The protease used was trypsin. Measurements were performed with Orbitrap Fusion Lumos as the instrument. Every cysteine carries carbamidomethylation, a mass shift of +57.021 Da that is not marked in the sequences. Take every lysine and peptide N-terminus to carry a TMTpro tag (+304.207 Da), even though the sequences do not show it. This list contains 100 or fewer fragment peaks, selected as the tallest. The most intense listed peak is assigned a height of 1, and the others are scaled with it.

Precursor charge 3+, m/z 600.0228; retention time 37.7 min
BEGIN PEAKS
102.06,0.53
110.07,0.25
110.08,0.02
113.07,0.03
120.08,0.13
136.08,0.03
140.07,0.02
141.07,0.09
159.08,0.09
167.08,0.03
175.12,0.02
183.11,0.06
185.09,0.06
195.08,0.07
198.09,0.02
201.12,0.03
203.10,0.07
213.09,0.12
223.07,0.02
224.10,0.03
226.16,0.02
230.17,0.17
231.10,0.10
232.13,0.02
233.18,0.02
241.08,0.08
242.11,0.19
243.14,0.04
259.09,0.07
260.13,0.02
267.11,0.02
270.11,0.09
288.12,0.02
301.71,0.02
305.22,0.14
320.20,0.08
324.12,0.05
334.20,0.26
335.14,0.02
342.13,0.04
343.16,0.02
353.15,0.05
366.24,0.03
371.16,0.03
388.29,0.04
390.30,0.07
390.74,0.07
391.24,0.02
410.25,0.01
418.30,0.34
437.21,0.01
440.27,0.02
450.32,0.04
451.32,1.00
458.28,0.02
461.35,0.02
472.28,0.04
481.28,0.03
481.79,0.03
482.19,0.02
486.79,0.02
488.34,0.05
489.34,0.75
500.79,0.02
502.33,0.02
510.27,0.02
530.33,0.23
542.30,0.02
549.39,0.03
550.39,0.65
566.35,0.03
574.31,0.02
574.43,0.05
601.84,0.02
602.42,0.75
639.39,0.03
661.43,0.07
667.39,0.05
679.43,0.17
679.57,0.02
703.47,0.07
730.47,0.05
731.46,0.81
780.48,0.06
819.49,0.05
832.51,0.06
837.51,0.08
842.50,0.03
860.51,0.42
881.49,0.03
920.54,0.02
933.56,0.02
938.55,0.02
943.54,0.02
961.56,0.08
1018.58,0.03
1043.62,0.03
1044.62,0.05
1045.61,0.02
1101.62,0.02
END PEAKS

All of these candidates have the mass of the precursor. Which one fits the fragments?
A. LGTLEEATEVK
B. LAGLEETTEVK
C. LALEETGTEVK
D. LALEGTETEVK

Option: C; peptide: LALEETGTEVK. Count of matched b and y ions: 8 for A, 9 for B, 15 for C and 11 for D.

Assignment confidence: 0.99
Ion assignments:
mz,ion
102.06,imm(E)
141.07,internal-TG-H2O
159.08,internal-TG
203.10,internal-ET-CO
213.09,internal-ET-H2O
226.16,y1++
231.10,internal-ET
241.08,internal-EE-H2O
242.11,internal-TGT-H2O
243.14,internal-LE
259.09,internal-EE
260.13,internal-TGT
270.11,internal-ETG-H2O
288.12,internal-ETG
305.22,whole tag
390.30,a1
390.74,y4++
410.25,y5-H2O++
418.30,b1
451.32,y1
461.35,a2
489.34,b2
550.39,y2
574.43,a3
602.42,b3
661.43,y3-H2O
679.43,y3
703.47,a4
731.46,b4
780.48,y4
819.49,y5-H2O
832.51,a5
837.51,y5
842.50,b5-H2O
860.51,b5
920.54,y6-H2O
933.56,a6
938.55,y6
943.54,b6-H2O
961.56,b6
1018.58,b7
1101.62,b8-H2O